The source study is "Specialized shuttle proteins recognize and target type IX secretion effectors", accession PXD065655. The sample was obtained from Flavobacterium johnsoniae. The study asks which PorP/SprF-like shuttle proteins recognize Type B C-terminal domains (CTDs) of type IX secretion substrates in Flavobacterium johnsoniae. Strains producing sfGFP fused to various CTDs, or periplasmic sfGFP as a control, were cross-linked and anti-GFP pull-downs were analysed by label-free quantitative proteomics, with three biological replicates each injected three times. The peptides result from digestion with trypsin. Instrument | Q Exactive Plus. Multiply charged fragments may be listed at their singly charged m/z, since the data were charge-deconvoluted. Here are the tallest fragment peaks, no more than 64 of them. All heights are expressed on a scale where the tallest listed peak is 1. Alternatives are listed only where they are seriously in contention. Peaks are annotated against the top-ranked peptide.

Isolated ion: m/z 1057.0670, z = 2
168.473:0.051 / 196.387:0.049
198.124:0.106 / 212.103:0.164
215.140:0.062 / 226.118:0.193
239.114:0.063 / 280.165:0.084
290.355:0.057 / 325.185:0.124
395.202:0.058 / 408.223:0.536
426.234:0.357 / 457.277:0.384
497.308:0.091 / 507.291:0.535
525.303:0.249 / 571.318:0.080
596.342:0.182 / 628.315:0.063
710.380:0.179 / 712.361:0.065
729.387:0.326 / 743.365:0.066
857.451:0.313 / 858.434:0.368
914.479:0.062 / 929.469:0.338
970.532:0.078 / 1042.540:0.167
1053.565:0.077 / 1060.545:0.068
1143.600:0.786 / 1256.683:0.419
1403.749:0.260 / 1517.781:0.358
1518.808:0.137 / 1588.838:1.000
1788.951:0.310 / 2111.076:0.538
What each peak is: y4 457.28, y5 +N 571.32, y7 +GT 729.39, y8 +E 858.43, y9 +A 929.47, y10 +L 1042.54, y11 +T 1143.60, y12 +I 1256.68, y13 +F 1403.75, y14 +N 1517.78, y15 +A 1588.84, y17 +TV 1788.95, b2 +(cam)-AP 226.12, b3 +V 325.19, b4 +T 426.23, b5 +V 525.30, b6 +A 596.34, b7 +N 710.38, b8 +F 857.45, b9 +I 970.53, y7-NH3 712.36, b4-H2O 408.22, b5-H2O 507.29, b10-H2O 1053.57, a2 198.12, a5 497.31, int(NP) 212.10, int(IT) 215.14
ID: (cam)-APVTVANFITLAEGTNPNVK (likely, 70%)